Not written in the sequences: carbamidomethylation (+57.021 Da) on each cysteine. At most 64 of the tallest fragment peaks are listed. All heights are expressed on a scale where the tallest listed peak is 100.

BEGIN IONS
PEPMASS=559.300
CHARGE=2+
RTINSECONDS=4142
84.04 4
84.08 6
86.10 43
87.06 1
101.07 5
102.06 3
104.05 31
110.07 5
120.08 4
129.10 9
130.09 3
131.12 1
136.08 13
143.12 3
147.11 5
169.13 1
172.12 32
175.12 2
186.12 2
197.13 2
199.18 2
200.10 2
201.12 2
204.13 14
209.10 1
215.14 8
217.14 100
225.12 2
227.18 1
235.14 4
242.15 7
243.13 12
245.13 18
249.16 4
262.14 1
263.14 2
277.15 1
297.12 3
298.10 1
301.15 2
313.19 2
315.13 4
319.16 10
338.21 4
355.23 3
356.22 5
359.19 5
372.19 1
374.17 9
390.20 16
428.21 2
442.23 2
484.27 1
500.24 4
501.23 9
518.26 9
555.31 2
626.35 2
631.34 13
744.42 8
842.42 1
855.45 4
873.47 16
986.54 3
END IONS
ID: MIELIQADGK
Conf.: possible
Alternatives: MIELLQADGK [possible]
Precursor neutral mass: 1116.585 Da
Peaks accounted for (best match): 147.11 -> y(1); 204.13 -> y(2); 319.16 -> y(3); 390.20 -> y(4); 518.26 -> y(5); 631.34 -> y(6); 744.42 -> y(7); 873.47 -> y(8); 986.54 -> y(9); 245.13 -> b(2); 374.17 -> b(3); 129.10 -> y(1)-H2O; 130.09 -> y(1)-NH3; 186.12 -> y(2)-H2O; 301.15 -> y(3)-H2O; 372.19 -> y(4)-H2O; 500.24 -> y(5)-H2O; 501.23 -> y(5)-NH3; 855.45 -> y(8)-H2O; 217.14 -> a(2); 199.18 -> internal-LI-CO; 200.10 -> internal-QA; 215.14 -> internal-IE-CO; 225.12 -> internal-IE-H2O; 227.18 -> internal-LI; 242.15 -> internal-IQ; 243.13 -> internal-IE; 313.19 -> internal-IQA; 315.13 -> internal-QAD; 338.21 -> internal-IEL-H2O; 355.23 -> internal-LIQ; 356.22 -> internal-IEL; 428.21 -> internal-IQAD; 484.27 -> internal-ELIQ; 84.04 -> immonium E-H2O; 84.08 -> immonium K-NH3; 86.10 -> immonium L/I; 101.07 -> immonium Q; 102.06 -> immonium E; 104.05 -> immonium M

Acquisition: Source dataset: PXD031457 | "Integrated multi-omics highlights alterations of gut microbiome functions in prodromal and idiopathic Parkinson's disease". Multi-omics study (metagenomics, metatranscriptomics, metabolomics and metaproteomics) of fecal microbiomes from people with Parkinson's disease, people with idiopathic REM sleep behaviour disorder (a prodrome of Parkinson's disease) and healthy controls. These runs are label-free metaproteomics of stool samples, aimed at functional differences of the gut microbiome between the groups. The sample: organism: human gut metagenome; material: feces. Enzyme: trypsin. Recorded on Q Exactive HF.